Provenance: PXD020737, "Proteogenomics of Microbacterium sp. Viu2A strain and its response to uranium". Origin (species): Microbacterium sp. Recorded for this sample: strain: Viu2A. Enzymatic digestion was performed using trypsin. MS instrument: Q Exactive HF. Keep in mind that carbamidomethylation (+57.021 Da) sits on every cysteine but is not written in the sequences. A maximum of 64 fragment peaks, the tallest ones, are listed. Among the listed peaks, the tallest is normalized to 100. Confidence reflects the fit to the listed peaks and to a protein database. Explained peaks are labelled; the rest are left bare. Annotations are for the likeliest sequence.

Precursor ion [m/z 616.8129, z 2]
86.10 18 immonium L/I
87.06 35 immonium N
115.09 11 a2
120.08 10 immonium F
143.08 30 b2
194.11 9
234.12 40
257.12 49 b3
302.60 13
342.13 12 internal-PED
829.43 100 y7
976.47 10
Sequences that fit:
#1 AANFPEDLVEK (confidence 90%)
Formula: C55H85N13O19; Matched intensity: 78%; Bond coverage: 3 of 10; From protein: Succinate--CoA ligase [ADP-forming] subunit beta (sucC, A0AAD3X1V0); Position in protein: 158-168; Residues the ladder does not order: P5-K11